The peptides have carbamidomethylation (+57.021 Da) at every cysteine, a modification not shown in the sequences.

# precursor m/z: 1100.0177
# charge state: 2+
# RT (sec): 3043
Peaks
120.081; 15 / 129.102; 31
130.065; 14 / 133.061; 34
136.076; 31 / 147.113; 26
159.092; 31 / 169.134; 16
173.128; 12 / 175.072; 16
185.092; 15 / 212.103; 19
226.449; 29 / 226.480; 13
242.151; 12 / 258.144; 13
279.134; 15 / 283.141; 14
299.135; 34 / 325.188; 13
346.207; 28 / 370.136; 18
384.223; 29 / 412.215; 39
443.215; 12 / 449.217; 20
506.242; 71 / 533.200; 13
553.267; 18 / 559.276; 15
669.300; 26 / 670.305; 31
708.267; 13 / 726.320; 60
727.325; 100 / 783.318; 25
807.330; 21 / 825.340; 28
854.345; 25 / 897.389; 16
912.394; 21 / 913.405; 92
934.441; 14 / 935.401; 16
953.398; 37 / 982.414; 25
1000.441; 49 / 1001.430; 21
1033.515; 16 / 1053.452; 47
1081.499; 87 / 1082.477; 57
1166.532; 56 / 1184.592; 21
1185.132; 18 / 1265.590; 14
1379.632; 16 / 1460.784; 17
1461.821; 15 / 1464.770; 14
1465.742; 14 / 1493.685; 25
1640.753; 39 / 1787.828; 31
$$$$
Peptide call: SPNIFFNNVLAQADDYQDK (99%)
Modified residues: none | Chemical formula: C98H143N25O33 | Share of listed intensity explained: 34% | Measured neutral mass: 2198.021 Da
Labelled peaks:
147.113	y1
553.267	y4
783.318	y6
854.345	y7
982.414	y8
1053.452	y9
1166.532	y10
1265.590	y11
1379.632	y12
1493.685	y13
1640.753	y14
1787.828	y15
185.092	b2
299.135	b3
412.215	b4
559.276	b5
934.441	b8
1033.515	b9
129.102	y1-18
384.223	a4
325.188	int(PNI)
120.081	F immonium
136.076	Y immonium

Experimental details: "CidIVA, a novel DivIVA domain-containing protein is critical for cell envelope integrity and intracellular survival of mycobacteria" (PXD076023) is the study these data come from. Digested with trypsin. Fragmentation by HCD; spectra measured on orbitrap.